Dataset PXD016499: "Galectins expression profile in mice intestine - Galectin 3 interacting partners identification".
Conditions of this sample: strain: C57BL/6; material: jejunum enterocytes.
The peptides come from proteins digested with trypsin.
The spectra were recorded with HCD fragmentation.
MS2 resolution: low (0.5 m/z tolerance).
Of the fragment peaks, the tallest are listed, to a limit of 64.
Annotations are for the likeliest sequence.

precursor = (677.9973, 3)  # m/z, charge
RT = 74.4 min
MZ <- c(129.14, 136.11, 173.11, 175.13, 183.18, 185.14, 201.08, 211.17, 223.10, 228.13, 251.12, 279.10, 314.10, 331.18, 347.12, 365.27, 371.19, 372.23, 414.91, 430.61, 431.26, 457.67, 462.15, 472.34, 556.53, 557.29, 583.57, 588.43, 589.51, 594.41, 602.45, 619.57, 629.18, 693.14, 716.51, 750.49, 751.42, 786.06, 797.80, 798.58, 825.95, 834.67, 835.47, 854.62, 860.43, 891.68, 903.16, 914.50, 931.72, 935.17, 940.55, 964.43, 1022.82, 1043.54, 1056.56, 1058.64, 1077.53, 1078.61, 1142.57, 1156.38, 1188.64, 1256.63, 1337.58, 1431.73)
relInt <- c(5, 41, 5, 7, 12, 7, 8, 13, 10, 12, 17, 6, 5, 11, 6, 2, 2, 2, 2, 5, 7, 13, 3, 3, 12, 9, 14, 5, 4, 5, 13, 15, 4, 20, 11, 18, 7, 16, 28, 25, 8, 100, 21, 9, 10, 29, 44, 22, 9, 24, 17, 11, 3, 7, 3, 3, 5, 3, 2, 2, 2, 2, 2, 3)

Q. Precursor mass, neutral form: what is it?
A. It is 2030.970 Da, since (m/z − 1.00728) × 3 gives that value.

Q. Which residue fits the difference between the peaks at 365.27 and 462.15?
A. The residue mass of proline (P) is 97.05, which matches the gap of 96.88.

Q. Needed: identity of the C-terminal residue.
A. Arginine (R)

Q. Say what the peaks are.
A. 175.13 -> y(1)+ +R | 331.18 -> y(2)+ +R | 860.43 -> y(7)+ | 619.57 -> y(10)++ +YVD | 693.14 -> y(11)++ +F | 750.49 -> y(12)++ +D | 786.06 -> y(13)++ +A | 834.67 -> y(14)++ +P | 891.68 -> y(15)++ +N | 935.17 -> y(16)++ +S | 251.12 -> b(2)+ +YS | 365.27 -> b(3)+ +N | 183.18 -> b(3)++ | 462.15 -> b(4)+ +P | 314.10 -> y(2)-NH3+ | 1056.56 -> y(9)-H2O+ | 347.12 -> b(3)-H2O+ | 223.10 -> a(2)+ | 136.11 -> imm Y

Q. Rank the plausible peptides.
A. YSNPADFYVDLTSIDRR, very strong, 99%

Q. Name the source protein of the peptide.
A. ATP-binding cassette sub-family G member 8 (Abcg8, Q9DBM0), residues 315 to 331.

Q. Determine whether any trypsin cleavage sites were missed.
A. Missed after R16; count 1.

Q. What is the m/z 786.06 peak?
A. At m/z 786.06 the ion is y(13)++, which denotes the last 13 residues (ADFYVDLTSIDRR), charge 2+.